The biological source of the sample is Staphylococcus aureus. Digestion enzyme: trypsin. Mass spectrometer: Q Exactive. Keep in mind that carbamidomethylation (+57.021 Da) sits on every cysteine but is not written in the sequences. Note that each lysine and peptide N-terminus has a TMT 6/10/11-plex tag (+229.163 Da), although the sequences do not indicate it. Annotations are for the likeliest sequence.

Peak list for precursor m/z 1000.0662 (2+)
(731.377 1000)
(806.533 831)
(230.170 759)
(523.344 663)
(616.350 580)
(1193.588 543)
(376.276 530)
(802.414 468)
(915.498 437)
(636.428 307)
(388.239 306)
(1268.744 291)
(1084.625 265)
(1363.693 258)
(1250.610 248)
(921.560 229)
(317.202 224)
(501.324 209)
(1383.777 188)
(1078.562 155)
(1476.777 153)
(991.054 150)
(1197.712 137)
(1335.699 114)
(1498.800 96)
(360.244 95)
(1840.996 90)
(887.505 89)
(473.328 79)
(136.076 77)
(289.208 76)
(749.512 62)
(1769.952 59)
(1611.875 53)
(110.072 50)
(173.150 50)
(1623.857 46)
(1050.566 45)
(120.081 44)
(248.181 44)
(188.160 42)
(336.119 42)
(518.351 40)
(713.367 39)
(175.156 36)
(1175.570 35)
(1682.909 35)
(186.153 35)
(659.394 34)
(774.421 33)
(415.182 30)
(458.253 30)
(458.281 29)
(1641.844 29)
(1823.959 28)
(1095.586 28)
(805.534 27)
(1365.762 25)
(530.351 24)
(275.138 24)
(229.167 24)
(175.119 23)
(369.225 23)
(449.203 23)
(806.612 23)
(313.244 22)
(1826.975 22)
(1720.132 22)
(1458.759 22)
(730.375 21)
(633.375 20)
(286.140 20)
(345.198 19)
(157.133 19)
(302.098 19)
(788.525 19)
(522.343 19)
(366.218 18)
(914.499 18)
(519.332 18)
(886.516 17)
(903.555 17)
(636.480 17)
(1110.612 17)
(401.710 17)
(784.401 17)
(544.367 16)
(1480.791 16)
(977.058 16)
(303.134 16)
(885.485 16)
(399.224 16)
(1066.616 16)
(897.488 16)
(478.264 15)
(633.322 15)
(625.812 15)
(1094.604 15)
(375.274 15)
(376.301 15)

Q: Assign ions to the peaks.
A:
| m/z | ion |
|---|---|
| 376.276 | y1+ +K |
| 523.344 | y2+ +F |
| 636.428 | y3+ +I |
| 749.512 | y4+ +L |
| 806.533 | y5+ +G |
| 921.560 | y6+ +D |
| 1084.625 | y7+ +Y |
| 1197.712 | y8+ +L |
| 1268.744 | y9+ +A |
| 1383.777 | y10+ +D |
| 1498.800 | y11+ +D |
| 1611.875 | y12+ +L |
| 1682.909 | y13+ +A |
| 317.202 | b1+ +S |
| 388.239 | b2+ +A |
| 501.324 | b3+ +L |
| 616.350 | b4+ +D |
| 731.377 | b5+ +D |
| 802.414 | b6+ +A |
| 915.498 | b7+ +L |
| 1078.562 | b8+ +Y |
| 1193.588 | b9+ +D |
| 1250.610 | b10+ +G |
| 1363.693 | b11+ +L |
| 1476.777 | b12+ +I |
| 1623.857 | b13+ +F |
| 903.555 | y6-H2O+ |
| 1066.616 | y7-H2O+ |
| 1365.762 | y10-H2O+ |
| 1480.791 | y11-H2O+ |
| 713.367 | b5-H2O+ |
| 784.401 | b6-H2O+ |
| 897.488 | b7-H2O+ |
| 1175.570 | b9-H2O+ |
| 1458.759 | b12-H2O+ |
| 289.208 | a1+ |
| 360.244 | a2+ |
| 473.328 | a3+ |
| 774.421 | a6+ |
| 887.505 | a7+ |
| 1050.566 | a8+ |
| 1335.699 | a11+ |
| 991.054 | precursor-H2O++ |
| 286.140 | DGL internal |
| 302.098 | DDA internal |
| 336.119 | YDG internal |
| 399.224 | DGLI internal |
| 415.182 | ALDD internal |
| 449.203 | LYDG internal |
| 120.081 | imm(F) |
| 136.076 | imm(Y) |
| 230.170 | intact tag |

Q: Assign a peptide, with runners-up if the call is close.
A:
#1 SALDDALYDGLIFK | 99%

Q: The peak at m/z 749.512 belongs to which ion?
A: m/z 749.512, ion y4+, the last 4 residues (LIFK), charge 1+.

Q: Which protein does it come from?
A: Site-specific integrase (CV021_02745, A0A6B5FB14), residues 130 to 143 (shared; other genes: 13).

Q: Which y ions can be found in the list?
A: y1, y2, y3, y4, y5, y6, y7, y8, y9, y10, y11, y12 and y13.

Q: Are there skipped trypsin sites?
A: No.